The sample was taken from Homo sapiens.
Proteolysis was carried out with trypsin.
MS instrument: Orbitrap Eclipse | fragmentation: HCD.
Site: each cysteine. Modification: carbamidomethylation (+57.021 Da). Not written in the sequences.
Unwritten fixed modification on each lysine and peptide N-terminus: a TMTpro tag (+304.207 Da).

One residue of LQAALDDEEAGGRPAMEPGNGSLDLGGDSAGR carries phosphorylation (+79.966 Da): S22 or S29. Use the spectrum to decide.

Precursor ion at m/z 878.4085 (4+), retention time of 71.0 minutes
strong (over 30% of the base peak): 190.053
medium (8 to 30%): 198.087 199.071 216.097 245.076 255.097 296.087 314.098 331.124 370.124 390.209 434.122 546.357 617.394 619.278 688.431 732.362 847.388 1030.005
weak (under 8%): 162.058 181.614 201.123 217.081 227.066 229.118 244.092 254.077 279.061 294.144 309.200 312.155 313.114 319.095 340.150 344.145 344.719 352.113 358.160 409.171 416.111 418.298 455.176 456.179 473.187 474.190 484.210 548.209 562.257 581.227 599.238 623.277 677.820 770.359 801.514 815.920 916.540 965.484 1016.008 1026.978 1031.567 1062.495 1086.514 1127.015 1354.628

The observation of y4 at 390.209, y7 at 619.278 and y8 at 732.362 is consistent with S22 and inconsistent with S29. The peptide is LQAALDDEEAGGRPAMEPGNGS[+79.9663]LDLGGDSAGR, with the modification on S22.

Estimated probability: 0.99
Annotated peaks: 198.09 (internal SAG-H2O), 216.10 (internal SAG), 331.12 (internal GDSA), 344.15 (internal LDD), 390.21 (y4), 418.30 (b1), 473.19 (internal LDDE), 546.36 (b2), 562.26 (y6), 617.39 (b3), 619.28 (y7), 677.82 (y15-H3PO4(2+)), 688.43 (b4), 732.36 (y8), 801.51 (b5), 815.92 (b13(2+)), 847.39 (y9), 916.54 (b6), 965.48 (b16(2+)), 1026.98 (y22-H3PO4(2+)), 1030.01 (b17(2+)), 1031.57 (b7), 1062.50 (y23-H3PO4(2+)), 1086.51 (y12-H3PO4), 1127.02 (y24-H3PO4(2+)), 1354.63 (y15-H3PO4)